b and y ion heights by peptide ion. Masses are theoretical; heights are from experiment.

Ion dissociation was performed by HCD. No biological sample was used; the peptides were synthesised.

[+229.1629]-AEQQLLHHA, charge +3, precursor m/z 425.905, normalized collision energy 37
182.590  2 = y3²⁺
227.114  100 = y2
239.132  3 = y4²⁺
301.207  60 = b1
364.173  32 = y3
430.250  85 = b2
477.257  16 = y4
558.308  57 = b3
590.341  6 = y5
686.367  19 = b4
799.451  3 = b5

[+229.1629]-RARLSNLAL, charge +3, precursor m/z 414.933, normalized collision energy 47
132.102  71 = y1
193.639  9 = b1²⁺
203.139  12 = y2
229.158  1 = b2²⁺
307.208  23 = b3²⁺
363.750  9 = b4²⁺
386.271  13 = b1
407.266  23 = b5²⁺
457.308  12 = b2
464.288  100 = b6²⁺
520.830  1 = b7²⁺
813.526  3 = b5
927.569  4 = b6

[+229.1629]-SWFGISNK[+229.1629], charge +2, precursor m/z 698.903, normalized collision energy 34
317.202  100 = b1
374.232  1 = y5²⁺
376.276  41 = y1
490.319  31 = y2
503.282  63 = b2
577.351  83 = y3
650.350  40 = b3
707.371  72 = b4
747.456  71 = y5
820.456  38 = b5
894.525  52 = y6
907.488  17 = b6
1021.530  11 = b7
1080.604  24 = y7

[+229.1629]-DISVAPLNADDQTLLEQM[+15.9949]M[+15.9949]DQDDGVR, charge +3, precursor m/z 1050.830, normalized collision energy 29
175.119  11 = y1
274.187  1 = y2
331.209  26 = y3
345.197  4 = b1
446.236  11 = y4
458.281  7 = b2
545.313  10 = b3
561.263  8 = y5
613.742  1 = y10²⁺
644.382  30 = b4
689.321  12 = y6
715.419  100 = b5
734.806  1 = y12²⁺
804.348  8 = y7
812.472  3 = b6
925.556  21 = b7
951.384  7 = y8
1039.599  12 = b8
1098.419  10 = y9
1110.636  11 = b9
1225.663  10 = b10
1226.478  4 = y10
1340.690  15 = b11
1355.520  14 = y11
1468.604  9 = y12
1569.796  3 = b13
1581.688  3 = y13
1682.880  4 = b14
1795.964  2 = b15

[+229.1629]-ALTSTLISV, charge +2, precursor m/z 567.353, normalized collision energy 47
118.086  30 = y1
205.118  59 = y2
301.207  72 = b1
414.291  82 = b2
515.339  66 = b3
602.371  92 = b4
703.419  100 = b5
816.503  8 = b6

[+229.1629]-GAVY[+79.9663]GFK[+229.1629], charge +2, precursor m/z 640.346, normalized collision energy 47
287.192  61 = b1
358.229  100 = b2
376.276  42 = y1
457.297  54 = b3
523.344  11 = y2
580.366  26 = y3
700.327  13 = b4
757.348  9 = b5
823.395  9 = y4
904.417  3 = b6

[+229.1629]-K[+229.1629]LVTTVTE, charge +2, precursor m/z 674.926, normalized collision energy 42
148.060  19 = y1
249.108  33 = y2
450.818  100 = b4²⁺
501.342  100 = b5²⁺
550.876  16 = b6²⁺
587.428  28 = b1
601.400  3 = b7²⁺
700.512  18 = b2
799.581  15 = b3
900.628  14 = b4
1001.676  9 = b5

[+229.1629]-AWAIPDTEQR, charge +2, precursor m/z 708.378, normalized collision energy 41
175.119  39 = y1
301.207  51 = b1
303.178  50 = y2
432.220  5 = y3
487.287  46 = b2
533.268  70 = y4
558.324  100 = b3
648.295  2 = y5
671.408  49 = b4
745.348  23 = y6
858.432  8 = y7
883.488  10 = b6
929.469  12 = y8
1115.548  13 = y9

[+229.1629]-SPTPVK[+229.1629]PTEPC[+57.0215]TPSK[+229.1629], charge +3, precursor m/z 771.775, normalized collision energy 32
280.684  1 = y3²⁺
317.202  50 = b1
376.276  7 = y1
459.749  10 = y6²⁺
463.308  2 = y2
515.303  14 = b3
534.845  72 = b6²⁺
560.361  41 = y3
583.371  3 = b7²⁺
623.321  5 = y9²⁺
633.895  11 = b8²⁺
661.408  13 = y4
698.416  100 = b9²⁺
711.424  9 = b5
746.942  3 = b10²⁺
801.950  18 = y10²⁺
821.439  6 = y5
826.958  10 = b11²⁺
851.484  2 = y11²⁺
877.482  17 = b12²⁺
900.010  30 = y12²⁺
918.492  71 = y6
950.534  4 = y13²⁺
969.524  3 = b14²⁺
999.061  54 = y14²⁺
1047.534  6 = y7
1068.682  7 = b6
1148.582  2 = y8
1245.635  32 = y9
1266.782  1 = b8
1395.825  6 = b9

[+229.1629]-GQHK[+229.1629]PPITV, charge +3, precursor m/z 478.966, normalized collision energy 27
219.134  5 = y2
276.658  2 = b3²⁺
415.250  2 = b2
429.271  2 = y4
455.287  100 = b4²⁺
503.814  3 = b5²⁺
526.324  31 = y5
552.309  2 = b3
608.882  10 = b7²⁺
659.406  2 = b8²⁺

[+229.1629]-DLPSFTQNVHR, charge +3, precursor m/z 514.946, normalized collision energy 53
175.119  25 = y1
312.178  8 = y2
345.197  100 = b1
411.246  4 = y3
458.281  45 = b2
525.289  4 = y4
555.334  8 = b3
642.366  10 = b4
653.348  2 = y5
754.395  2 = y6

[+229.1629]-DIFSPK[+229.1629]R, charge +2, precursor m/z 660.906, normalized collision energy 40
175.119  39 = y1
345.197  100 = b1
358.734  2 = y4²⁺
432.269  2 = y5²⁺
458.281  35 = b2
488.811  19 = y6²⁺
532.377  1 = y2
573.850  4 = b6²⁺
605.350  29 = b3
629.430  11 = y3
692.382  24 = b4
716.462  8 = y4
863.530  11 = y5
976.614  34 = y6

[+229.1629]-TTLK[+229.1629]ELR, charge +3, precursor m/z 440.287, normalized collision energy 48
175.119  100 = y1
288.203  62 = y2
331.218  19 = b1
417.246  5 = y3
432.266  38 = b2
444.297  2 = y5²⁺
451.807  21 = b4²⁺
494.821  2 = y6²⁺
516.329  8 = b5²⁺
545.350  16 = b3
774.503  2 = y4